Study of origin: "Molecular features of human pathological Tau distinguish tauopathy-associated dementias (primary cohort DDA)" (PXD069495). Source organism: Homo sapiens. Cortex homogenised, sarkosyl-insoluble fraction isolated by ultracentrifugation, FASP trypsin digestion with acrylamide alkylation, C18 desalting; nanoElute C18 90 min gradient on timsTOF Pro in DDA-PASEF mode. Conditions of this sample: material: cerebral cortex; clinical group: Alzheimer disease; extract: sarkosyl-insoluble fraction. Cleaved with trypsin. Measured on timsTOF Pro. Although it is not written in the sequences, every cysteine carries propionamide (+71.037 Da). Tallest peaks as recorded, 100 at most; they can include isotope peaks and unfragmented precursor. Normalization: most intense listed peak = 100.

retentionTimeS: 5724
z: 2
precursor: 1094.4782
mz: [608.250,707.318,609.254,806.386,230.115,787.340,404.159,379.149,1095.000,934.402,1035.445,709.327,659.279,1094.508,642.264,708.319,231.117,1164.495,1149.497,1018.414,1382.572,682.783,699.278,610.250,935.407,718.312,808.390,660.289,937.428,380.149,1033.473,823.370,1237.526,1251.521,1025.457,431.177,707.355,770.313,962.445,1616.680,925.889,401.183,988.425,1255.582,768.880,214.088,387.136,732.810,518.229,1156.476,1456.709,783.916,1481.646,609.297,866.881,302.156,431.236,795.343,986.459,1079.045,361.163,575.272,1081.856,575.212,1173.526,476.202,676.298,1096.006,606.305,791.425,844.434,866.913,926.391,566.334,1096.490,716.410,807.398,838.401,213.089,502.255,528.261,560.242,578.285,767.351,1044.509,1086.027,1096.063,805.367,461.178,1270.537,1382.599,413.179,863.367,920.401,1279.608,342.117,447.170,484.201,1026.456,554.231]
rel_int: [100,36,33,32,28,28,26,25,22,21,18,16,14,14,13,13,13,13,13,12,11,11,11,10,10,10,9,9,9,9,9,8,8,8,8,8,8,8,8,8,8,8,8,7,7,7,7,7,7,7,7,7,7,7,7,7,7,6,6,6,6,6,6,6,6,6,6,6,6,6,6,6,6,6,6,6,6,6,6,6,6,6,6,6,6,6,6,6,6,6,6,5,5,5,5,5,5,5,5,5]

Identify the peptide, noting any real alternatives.
QCQDLGAFTESMVVFGCPN [confident, 99%]

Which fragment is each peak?
y2-NH3 213.089
y2 230.115
int(MV) 231.117
y3-NH3 387.136
y3 404.159
b3 431.177
y4 461.178
y5 608.250
y5 isotope 609.254
b5-NH3 642.264
b5 659.279
b6-NH3 699.278
y6 707.318
y6 isotope 708.319
b7-NH3 770.313
b7 787.340
y7 806.386
y8-NH3 920.401
b8 934.402
b8 isotope 935.407
y8 937.428
b9-NH3 1018.414
b9 1035.445
b10 1164.495
y11-NH3 1237.526
b11 1251.521
b12 1382.572
b13 1481.646